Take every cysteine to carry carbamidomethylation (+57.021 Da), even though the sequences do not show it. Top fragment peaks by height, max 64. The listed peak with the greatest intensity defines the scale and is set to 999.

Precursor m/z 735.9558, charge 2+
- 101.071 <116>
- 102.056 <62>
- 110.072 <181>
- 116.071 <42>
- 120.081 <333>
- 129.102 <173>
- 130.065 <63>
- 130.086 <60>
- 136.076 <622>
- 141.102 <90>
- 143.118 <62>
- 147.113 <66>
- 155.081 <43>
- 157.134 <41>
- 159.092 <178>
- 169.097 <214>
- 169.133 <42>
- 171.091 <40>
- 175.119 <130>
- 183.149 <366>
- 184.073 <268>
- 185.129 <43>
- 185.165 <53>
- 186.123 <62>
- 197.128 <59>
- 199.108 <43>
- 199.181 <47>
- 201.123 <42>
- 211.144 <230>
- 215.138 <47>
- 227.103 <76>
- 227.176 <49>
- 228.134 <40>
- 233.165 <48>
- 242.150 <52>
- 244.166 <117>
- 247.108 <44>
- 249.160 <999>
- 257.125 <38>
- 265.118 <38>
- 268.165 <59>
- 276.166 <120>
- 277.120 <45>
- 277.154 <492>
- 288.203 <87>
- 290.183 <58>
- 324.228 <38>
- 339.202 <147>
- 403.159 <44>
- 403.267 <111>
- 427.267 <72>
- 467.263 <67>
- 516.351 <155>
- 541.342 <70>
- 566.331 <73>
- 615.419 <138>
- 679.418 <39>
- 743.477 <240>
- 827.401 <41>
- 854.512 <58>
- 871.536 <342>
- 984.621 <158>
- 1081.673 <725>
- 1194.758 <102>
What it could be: none found

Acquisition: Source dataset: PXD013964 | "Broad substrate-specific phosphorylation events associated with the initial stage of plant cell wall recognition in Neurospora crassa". The sample under study is from Neurospora crassa. The sample: strain: FGSC 2489; genotype: wild type; medium: Vogel's salts, pre-grown on 2% sucrose; treatment: glucomannodextrins; dose: 2 mM; time: 2 minute. Proteins were proteolysed with trypsin. The mass spectrometer was Q Exactive.